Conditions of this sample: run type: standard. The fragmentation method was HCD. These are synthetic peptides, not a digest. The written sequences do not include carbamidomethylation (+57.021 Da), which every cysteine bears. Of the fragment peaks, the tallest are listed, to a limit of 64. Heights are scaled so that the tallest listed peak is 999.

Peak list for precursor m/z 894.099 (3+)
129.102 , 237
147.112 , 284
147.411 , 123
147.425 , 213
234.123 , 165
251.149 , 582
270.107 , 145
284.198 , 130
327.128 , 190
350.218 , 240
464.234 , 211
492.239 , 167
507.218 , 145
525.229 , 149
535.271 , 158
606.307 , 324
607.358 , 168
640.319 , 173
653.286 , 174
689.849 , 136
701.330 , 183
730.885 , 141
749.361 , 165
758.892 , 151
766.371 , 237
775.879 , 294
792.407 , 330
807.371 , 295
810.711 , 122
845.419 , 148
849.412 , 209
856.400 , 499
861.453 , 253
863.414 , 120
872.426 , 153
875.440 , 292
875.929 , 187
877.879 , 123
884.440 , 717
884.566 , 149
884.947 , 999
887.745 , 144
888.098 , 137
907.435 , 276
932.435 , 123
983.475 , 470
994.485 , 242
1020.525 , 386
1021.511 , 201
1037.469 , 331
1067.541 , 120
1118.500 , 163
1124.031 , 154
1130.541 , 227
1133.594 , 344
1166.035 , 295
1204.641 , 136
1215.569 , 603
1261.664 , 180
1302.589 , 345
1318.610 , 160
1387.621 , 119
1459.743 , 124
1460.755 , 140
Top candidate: IHVEKPFESPDVGDFPHEWTWK (confident)
Bonds covered: 12 of 21
Annotation:
m/z 129.102: y1-18
m/z 147.112: y1
m/z 251.149: b2
m/z 350.218: b3
m/z 492.239: y7^2
m/z 607.358: b5
m/z 640.319: b11^2
m/z 689.849: b12^2
m/z 701.330: y11^2
m/z 749.361: y5
m/z 775.879: b14^2
m/z 807.371: y13^2
m/z 810.711: y20^3
m/z 849.412: b15^2
m/z 856.400: y21^3
m/z 888.098: precursor-18^3
m/z 983.475: y7
m/z 1037.469: y17^2
m/z 1067.541: b9
m/z 1124.031: b19^2
m/z 1130.541: y8
m/z 1166.035: y19^2
m/z 1215.569: y20^2
m/z 1302.589: y10